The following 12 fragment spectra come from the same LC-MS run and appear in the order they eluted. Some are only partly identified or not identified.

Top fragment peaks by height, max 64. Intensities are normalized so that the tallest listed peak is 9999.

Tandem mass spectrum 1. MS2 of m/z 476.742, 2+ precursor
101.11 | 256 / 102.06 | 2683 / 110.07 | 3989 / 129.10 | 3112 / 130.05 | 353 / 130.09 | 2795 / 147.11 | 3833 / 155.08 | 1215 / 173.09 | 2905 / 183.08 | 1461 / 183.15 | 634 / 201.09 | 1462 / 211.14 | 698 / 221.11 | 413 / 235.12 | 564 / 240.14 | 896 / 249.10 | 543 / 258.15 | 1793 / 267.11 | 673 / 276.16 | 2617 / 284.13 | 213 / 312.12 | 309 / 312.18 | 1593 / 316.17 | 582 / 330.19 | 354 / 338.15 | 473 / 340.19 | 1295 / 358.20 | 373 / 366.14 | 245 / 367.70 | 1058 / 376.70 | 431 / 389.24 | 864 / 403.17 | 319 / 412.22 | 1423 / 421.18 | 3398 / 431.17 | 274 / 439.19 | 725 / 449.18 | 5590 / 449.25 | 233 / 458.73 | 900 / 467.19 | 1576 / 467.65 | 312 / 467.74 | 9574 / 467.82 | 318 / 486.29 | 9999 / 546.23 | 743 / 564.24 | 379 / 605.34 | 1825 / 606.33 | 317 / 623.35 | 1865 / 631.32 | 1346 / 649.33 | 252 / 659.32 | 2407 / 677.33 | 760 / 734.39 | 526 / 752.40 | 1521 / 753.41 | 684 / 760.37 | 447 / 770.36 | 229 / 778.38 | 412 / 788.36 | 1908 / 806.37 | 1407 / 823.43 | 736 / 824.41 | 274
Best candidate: EAEHPIEK
P(correct): 99%
PTMs: none
Share of listed intensity explained: 85%
Order not shown by the fragments: none
Fragment matches: [(486.29, "y4"), (467.74, "parent-H2O 2+"), (449.18, "b4-H2O"), (110.07, "imm(H)"), (147.11, "y1"), (129.10, "y1-H2O"), (173.09, "a2"), (130.09, "y1-NH3"), (102.06, "a1"), (276.16, "y2"), (659.32, "b6-H2O"), (788.36, "b7-H2O"), (623.35, "y5"), (605.34, "y5-H2O"), (258.15, "y2-H2O"), (312.18, "y5 2+"), (467.19, "b4"), (752.40, "y6"), (201.09, "b2"), (183.08, "b2-H2O"), (412.22, "y7 2+"), (806.37, "b7"), (340.19, "int PIE"), (367.70, "y6-H2O 2+"), (389.24, "y3"), (677.33, "b6"), (546.23, "b5-H2O"), (823.43, "y7"), (439.19, "a4"), (211.14, "int PI"), (267.11, "int EH"), (183.15, "int PI-CO"), (235.12, "int HP"), (249.10, "int EH-H2O"), (734.39, "y6-H2O"), (338.15, "int AEH"), (376.70, "y6 2+"), (778.38, "a7"), (564.24, "b5"), (312.12, "b3-H2O"), (101.11, "imm(K)"), (649.33, "a6")]

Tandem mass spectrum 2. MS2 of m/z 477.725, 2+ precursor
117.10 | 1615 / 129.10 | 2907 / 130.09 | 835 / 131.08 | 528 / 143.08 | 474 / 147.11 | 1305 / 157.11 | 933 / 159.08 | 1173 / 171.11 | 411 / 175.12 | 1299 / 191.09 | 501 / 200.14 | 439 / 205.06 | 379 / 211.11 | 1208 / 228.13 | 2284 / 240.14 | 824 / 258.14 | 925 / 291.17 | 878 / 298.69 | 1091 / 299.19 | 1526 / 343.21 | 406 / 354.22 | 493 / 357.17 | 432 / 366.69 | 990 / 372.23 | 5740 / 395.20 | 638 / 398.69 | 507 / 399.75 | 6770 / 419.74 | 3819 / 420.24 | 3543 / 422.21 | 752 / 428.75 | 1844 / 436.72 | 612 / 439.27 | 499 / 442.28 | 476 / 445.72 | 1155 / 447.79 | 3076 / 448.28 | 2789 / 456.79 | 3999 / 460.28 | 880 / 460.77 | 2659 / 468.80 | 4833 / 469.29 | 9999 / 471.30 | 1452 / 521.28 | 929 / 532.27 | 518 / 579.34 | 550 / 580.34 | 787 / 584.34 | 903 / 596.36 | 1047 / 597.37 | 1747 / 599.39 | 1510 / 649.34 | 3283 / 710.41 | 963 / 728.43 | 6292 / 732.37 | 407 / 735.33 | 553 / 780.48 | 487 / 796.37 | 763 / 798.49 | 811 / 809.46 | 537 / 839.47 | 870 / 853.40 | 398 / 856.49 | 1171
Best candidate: TGM(ox)GAVMGSK
P(correct): 90%
PTMs: oxidation on M3
Share of listed intensity explained: 16%
Order not shown by the fragments: G4-A5, G8-S9
Fragment matches: [(649.34, "y7"), (129.10, "y1-H2O"), (147.11, "y1"), (159.08, "b2"), (445.72, "parent-CH4SO 2+"), (366.69, "y8-CH4SO 2+"), (521.28, "y5"), (291.17, "y3"), (130.09, "y1-NH3"), (796.37, "y8"), (422.21, "y4"), (131.08, "a2"), (398.69, "y8 2+"), (732.37, "y8-CH4SO"), (853.40, "y9")]

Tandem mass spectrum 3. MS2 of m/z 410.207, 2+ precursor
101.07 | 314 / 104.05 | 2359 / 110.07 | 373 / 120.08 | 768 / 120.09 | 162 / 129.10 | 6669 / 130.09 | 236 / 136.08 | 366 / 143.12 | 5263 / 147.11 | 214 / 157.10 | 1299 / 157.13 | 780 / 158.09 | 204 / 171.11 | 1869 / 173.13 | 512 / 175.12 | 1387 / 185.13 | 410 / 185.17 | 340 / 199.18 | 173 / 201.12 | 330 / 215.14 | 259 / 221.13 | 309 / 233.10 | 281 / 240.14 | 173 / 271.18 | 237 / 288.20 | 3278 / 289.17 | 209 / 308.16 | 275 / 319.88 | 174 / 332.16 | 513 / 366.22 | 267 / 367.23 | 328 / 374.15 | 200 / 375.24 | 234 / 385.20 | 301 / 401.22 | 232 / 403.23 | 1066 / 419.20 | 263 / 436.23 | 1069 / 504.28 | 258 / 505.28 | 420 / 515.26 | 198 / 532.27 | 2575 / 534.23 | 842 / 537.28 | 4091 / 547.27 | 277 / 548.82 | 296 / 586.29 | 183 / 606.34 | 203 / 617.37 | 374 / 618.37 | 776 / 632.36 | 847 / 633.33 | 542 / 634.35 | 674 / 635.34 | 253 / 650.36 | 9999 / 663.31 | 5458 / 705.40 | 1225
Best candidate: GVMEDLR
P(correct): 95%
PTMs: none
Share of listed intensity explained: 40%
Order not shown by the fragments: G1-V2
Fragment matches: [(129.10, "a2"), (663.31, "y5"), (288.20, "y2"), (532.27, "y4"), (104.05, "imm(M)"), (175.12, "y1"), (157.10, "b2"), (403.23, "y3"), (332.16, "y5 2+"), (271.18, "y2-NH3"), (158.09, "y1-NH3")]

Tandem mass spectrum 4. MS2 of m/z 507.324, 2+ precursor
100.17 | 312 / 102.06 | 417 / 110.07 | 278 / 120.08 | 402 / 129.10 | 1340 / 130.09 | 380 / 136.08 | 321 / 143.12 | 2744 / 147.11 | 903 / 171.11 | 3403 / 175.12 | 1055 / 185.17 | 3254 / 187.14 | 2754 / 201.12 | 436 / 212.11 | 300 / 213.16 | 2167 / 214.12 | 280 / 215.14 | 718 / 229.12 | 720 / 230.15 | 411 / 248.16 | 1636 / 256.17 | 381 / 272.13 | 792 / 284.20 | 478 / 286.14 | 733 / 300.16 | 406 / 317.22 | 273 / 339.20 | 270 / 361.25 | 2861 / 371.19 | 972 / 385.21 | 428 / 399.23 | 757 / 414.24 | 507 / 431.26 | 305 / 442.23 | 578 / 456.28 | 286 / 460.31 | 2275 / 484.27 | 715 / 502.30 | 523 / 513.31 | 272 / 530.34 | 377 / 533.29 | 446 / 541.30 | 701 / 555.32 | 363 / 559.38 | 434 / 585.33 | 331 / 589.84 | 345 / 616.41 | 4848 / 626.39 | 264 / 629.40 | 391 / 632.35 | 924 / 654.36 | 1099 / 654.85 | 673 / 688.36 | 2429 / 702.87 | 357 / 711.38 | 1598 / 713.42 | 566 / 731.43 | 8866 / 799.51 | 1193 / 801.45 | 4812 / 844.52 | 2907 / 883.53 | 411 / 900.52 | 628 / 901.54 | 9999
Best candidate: TIGLVVNLGK
P(correct): 90%
PTMs: none
Share of listed intensity explained: 11%
Order not shown by the fragments: T1-I2, G3-L4, L8-G9
Fragment matches: [(187.14, "a2"), (129.10, "y1-H2O"), (799.51, "y8"), (147.11, "y1"), (215.14, "b2"), (414.24, "y4-NH3"), (629.40, "y6"), (130.09, "y1-NH3"), (530.34, "y5"), (431.26, "y4"), (317.22, "y3"), (513.31, "y5-NH3")]

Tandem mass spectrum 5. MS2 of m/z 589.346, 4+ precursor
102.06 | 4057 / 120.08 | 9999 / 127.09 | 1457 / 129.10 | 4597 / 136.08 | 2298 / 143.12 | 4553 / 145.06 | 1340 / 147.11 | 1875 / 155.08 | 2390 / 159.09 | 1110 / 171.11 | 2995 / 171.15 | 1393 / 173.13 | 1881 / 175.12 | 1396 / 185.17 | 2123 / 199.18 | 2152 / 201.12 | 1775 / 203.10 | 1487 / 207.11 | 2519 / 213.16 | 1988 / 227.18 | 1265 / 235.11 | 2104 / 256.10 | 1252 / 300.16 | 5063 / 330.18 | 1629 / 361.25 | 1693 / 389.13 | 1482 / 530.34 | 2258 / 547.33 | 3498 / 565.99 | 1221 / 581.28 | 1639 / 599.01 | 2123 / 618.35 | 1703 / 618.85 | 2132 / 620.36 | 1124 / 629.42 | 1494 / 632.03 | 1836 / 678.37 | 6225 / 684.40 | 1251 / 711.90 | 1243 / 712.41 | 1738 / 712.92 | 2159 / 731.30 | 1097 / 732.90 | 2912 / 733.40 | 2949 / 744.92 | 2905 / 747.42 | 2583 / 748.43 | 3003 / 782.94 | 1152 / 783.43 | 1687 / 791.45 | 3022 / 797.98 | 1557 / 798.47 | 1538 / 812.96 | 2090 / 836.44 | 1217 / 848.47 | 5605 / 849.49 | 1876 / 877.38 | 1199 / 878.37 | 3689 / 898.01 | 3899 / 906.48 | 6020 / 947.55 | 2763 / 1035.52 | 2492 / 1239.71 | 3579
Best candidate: FSIIVVAEGAKPVDGELVVQKR
P(correct): 99%
PTMs: none
Share of listed intensity explained: 36%
Order not shown by the fragments: F1-S2, G9-K11, P12-L17, V19-K21
Fragment matches: [(120.08, "imm(F)"), (848.47, "y16 2+"), (300.16, "int VAE"), (102.06, "imm(E)"), (898.01, "y17 2+"), (1239.71, "y11"), (748.43, "y14 2+"), (947.55, "y18 2+"), (207.11, "a2"), (530.34, "y4"), (599.01, "y17 3+"), (235.11, "b2"), (812.96, "y15 2+"), (632.03, "y18 3+"), (330.18, "b3-H2O"), (629.42, "y5"), (175.12, "y1"), (565.99, "y16 3+"), (620.36, "y11 2+")]
Further peaks fit a co-eluting peptide: GSEDIMWTIK [z=2] - b2 145.06, y1 147.11, y3 361.25, b4 389.13, y4 547.33, y5 678.37, y6 791.45, y7 906.48

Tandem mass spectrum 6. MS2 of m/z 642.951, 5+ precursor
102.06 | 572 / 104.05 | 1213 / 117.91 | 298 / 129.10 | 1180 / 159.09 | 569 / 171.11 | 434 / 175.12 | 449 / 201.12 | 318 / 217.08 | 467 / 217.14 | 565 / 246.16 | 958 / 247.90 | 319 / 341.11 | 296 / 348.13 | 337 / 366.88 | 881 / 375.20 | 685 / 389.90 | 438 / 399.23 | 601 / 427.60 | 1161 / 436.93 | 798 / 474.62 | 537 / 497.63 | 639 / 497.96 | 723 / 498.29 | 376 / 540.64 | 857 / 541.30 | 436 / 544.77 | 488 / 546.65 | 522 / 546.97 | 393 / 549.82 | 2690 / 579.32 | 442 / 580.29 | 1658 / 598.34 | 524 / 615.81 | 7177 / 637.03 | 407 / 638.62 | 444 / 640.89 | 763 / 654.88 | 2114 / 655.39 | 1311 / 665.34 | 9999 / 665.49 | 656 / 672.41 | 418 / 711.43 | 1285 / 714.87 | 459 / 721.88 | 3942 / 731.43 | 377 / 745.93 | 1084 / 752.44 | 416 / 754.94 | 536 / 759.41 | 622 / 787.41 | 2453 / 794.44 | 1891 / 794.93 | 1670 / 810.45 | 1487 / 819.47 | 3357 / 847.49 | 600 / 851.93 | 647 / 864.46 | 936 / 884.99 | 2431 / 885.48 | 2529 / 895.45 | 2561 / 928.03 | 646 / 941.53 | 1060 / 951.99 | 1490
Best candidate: KVNIVVHGHNPLLSEMIVAAARELEDEAR
P(correct): 99%
PTMs: none
Share of listed intensity explained: 71%
Order not shown by the fragments: K1-N10, A21-D26
Fragment matches: [(665.34, "y12 2+"), (615.81, "y11 2+"), (721.88, "y13 2+"), (819.47, "b15 2+"), (549.82, "b10 2+"), (895.45, "y16 2+"), (787.41, "y14 2+"), (884.99, "b16 2+"), (654.88, "b12 2+"), (580.29, "y10 2+"), (951.99, "y17 2+"), (810.45, "b15-H2O 2+"), (711.43, "b13 2+"), (104.05, "imm(M)"), (745.93, "b14-H2O 2+"), (941.53, "b17 2+"), (246.16, "y2"), (366.88, "b10 3+"), (436.93, "b12 3+"), (375.20, "y3"), (851.93, "y15 2+"), (399.23, "b11 3+"), (102.06, "imm(E)"), (474.62, "b13 3+"), (754.94, "b14 2+"), (598.34, "b11 2+"), (546.65, "b15 3+"), (544.77, "y9 2+"), (217.08, "int SE"), (175.12, "y1"), (541.30, "b10-NH3 2+"), (171.11, "int VA"), (348.13, "int SEM"), (201.12, "int LS")]

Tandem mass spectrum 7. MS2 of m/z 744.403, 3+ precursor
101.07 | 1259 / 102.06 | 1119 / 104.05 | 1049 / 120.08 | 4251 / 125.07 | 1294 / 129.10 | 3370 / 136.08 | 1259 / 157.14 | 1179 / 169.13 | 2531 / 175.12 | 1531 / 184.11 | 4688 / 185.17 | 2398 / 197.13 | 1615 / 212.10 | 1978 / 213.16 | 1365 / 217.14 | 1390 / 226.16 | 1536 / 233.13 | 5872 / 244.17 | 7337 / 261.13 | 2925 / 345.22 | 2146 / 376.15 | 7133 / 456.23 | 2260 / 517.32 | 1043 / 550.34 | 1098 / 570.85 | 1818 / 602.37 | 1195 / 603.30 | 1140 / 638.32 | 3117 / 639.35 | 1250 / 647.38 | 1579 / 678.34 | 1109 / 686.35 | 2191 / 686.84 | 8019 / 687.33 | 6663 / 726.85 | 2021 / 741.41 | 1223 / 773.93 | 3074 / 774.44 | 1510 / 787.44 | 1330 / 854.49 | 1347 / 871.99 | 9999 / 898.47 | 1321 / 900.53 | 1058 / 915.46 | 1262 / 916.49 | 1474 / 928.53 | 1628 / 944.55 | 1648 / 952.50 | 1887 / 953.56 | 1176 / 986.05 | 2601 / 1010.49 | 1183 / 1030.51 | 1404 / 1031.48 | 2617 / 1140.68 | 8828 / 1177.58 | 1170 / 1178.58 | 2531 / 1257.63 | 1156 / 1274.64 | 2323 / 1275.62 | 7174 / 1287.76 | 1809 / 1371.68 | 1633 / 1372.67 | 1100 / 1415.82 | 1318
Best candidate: M(ox)IDLPVMQFPVEKLINTAR
P(correct): 99%
PTMs: oxidation on M1
Share of listed intensity explained: 39%
Order not shown by the fragments: M1-I2, P5-V6, P10-V11, E12-A18
Fragment matches: [(871.99, "y15 2+"), (1140.68, "y10"), (376.15, "b3"), (233.13, "a2"), (120.08, "imm(F)"), (773.93, "y13 2+"), (261.13, "b2"), (986.05, "y17 2+"), (456.23, "int PVMQ"), (570.85, "y10 2+"), (1287.76, "y11"), (944.55, "y8"), (928.53, "y16 2+"), (197.13, "b2-CH4SO"), (175.12, "y1"), (1415.82, "y12"), (101.07, "imm(Q)"), (603.30, "int PVMQF"), (102.06, "imm(E)"), (104.05, "imm(M)")]

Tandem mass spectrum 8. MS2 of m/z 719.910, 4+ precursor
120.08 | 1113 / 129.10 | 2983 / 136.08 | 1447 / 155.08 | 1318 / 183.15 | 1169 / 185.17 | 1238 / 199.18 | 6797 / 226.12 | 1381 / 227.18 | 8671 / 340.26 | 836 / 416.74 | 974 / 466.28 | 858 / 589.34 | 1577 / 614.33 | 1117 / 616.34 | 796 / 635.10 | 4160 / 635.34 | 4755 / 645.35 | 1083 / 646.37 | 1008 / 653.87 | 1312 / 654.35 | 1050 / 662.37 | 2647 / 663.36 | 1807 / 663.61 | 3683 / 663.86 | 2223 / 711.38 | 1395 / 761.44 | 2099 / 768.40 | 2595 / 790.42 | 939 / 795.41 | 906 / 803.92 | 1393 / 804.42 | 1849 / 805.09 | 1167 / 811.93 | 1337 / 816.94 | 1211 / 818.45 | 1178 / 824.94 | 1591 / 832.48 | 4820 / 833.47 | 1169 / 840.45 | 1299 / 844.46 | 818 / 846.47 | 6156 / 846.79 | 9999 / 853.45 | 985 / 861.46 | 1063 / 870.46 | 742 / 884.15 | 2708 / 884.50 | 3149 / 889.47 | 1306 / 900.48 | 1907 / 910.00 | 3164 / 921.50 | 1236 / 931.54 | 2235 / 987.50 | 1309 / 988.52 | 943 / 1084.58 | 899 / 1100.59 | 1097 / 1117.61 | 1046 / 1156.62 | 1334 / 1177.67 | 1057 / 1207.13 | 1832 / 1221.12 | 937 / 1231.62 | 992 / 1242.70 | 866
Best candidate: LILPQQQVIRDVLENDAVAVMVKER
P(correct): 90%
PTMs: none
Share of listed intensity explained: 47%
Order not shown by the fragments: P4-Q5, Q6-E14, D16-A17, M21-R25
Fragment matches: [(227.18, "b2"), (199.18, "a2"), (846.47, "y22 3+"), (832.48, "y7"), (635.34, "y22 4+ isotope"), (635.10, "y22 4+"), (663.61, "y23 4+ isotope"), (884.15, "y23 3+"), (662.37, "y5"), (931.54, "y8"), (663.86, "y23 4+ 2nd isotope"), (761.44, "y6"), (663.36, "y23 4+"), (1156.62, "y20 2+"), (1100.59, "y10-NH3"), (645.35, "y5-NH3"), (1117.61, "y10"), (416.74, "y7 2+"), (466.28, "y8 2+"), (340.26, "b3"), (616.34, "y11 2+")]

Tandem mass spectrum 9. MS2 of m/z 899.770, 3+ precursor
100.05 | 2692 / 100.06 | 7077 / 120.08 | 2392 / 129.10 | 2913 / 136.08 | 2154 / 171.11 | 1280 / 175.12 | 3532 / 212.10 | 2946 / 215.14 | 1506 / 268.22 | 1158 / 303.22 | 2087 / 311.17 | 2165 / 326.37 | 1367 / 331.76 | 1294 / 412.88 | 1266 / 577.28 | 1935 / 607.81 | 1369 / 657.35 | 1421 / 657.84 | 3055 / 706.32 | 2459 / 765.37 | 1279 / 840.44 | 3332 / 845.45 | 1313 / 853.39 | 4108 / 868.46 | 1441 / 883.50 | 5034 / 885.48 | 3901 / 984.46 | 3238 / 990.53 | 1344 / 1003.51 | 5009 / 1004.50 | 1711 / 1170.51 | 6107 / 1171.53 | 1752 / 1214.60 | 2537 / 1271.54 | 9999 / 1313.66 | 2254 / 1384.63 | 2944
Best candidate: LSHLGFGQYPNVITGEMFEEMAAR
P(correct): 90%
PTMs: none
Share of listed intensity explained: 59%
Order not shown by the fragments: L1-Q8, P10-N11, G15-M17, E20-A23
Fragment matches: [(1271.54, "y11"), (1170.51, "y10"), (1003.51, "b9"), (853.39, "y7"), (175.12, "y1"), (840.44, "b8"), (984.46, "y17-H2O 2+"), (212.10, "int PN"), (1384.63, "y12"), (1214.60, "b11"), (706.32, "y6"), (120.08, "imm(F)"), (1313.66, "b12"), (311.17, "int PNV"), (136.08, "imm(Y)"), (577.28, "y5"), (215.14, "int IT"), (657.35, "b12 2+"), (607.81, "b11 2+")]

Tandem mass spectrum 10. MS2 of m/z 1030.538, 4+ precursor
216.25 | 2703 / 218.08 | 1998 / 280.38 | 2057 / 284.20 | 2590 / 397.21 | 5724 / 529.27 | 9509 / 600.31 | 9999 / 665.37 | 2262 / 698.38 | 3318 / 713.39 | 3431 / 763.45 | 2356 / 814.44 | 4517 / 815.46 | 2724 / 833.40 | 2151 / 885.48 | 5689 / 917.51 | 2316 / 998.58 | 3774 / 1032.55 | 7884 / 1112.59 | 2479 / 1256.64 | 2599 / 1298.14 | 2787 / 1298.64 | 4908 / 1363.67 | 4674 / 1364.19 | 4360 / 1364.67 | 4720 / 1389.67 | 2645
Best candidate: AIVAATTHYNDPQVLAEVSKDLGEAMPGLEIATIAPEQR
P(correct): 60%
Fragment matches: [(600.31, "y5"), (529.27, "y4"), (885.48, "y8"), (1364.67, "b13-H2O"), (814.44, "y7"), (998.58, "y9"), (713.39, "y6"), (284.20, "b3"), (1112.59, "b21 2+")]

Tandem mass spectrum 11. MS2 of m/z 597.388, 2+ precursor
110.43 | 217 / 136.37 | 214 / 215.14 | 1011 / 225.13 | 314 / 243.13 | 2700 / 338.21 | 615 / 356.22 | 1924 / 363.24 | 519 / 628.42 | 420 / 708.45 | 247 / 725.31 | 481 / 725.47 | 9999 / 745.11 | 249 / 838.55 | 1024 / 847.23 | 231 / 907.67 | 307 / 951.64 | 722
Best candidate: LELPVLLAVAR
P(correct): 40%
Competing matches: LLEPVLLAVAR (20%)
The peaks leave doubt about the order of one residue pair.
Fragment matches under the best match: [(243.13, "b2"), (356.22, "b3"), (838.55, "y8"), (215.14, "a2"), (951.64, "y9"), (338.21, "b3-H2O"), (225.13, "b2-H2O")]

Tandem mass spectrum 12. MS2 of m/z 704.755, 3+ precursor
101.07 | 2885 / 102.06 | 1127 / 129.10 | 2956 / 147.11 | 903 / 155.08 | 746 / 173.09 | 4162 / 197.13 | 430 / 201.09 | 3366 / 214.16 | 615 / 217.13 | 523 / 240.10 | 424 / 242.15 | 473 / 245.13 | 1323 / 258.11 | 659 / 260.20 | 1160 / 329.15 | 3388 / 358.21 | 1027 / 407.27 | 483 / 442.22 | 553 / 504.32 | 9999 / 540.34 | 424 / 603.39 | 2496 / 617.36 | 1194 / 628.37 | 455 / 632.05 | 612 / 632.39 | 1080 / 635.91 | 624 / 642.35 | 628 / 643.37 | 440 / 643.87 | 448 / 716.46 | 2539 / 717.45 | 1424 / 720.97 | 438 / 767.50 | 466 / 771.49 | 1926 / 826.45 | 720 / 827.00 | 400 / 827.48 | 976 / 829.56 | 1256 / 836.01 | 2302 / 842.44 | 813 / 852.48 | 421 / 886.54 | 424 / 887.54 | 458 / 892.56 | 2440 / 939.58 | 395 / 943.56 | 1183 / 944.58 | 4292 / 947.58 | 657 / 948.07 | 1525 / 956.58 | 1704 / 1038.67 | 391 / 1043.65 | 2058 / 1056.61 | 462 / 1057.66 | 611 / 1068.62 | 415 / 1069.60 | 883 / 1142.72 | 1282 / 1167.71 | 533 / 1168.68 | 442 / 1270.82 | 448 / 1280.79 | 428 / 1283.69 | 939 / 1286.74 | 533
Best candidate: AEQLETGLKVVDLLVPFLK
P(correct): 99%
PTMs: none
Share of listed intensity explained: 81%
Order not shown by the fragments: A1-E2, G7-L8
Fragment matches: [(504.32, "y4"), (944.58, "y8"), (173.09, "a2"), (329.15, "b3"), (201.09, "b2"), (129.10, "y1-H2O"), (101.07, "imm(Q)"), (716.46, "y6"), (603.39, "y5"), (892.56, "y16 2+"), (836.01, "y15 2+"), (1043.65, "y9"), (771.49, "y14 2+"), (956.58, "y17 2+"), (948.07, "y17-NH3 2+"), (245.13, "int PF"), (1142.72, "y10"), (829.56, "y7"), (260.20, "y2"), (102.06, "imm(E)"), (358.21, "int PFL"), (1283.69, "b12"), (147.11, "y1"), (1069.60, "b10"), (842.44, "b8"), (258.11, "int EQ"), (947.58, "y17-H2O 2+"), (642.35, "b12 2+"), (635.91, "y11 2+"), (214.16, "int QL-CO"), (442.22, "b4"), (217.13, "int PF-CO"), (407.27, "y3"), (242.15, "int QL"), (1270.82, "y11"), (720.97, "y13 2+"), (197.13, "int VP"), (240.10, "int EQ-H2O"), (827.00, "y15-H2O 2+")]

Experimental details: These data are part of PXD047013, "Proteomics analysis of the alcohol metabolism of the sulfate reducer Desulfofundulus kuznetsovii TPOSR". Organism: Desulfofundulus sp. TPOSR. The sample: strain: TPOSR (DSM 110707); genome: GCF_011393055.1; material: cells; treatment: lactate (20 mM) as electron donor; time: mid-exponential phase. The peptides come from proteins digested with trypsin. Data were collected with HCD fragmentation on Orbitrap Exploris 480.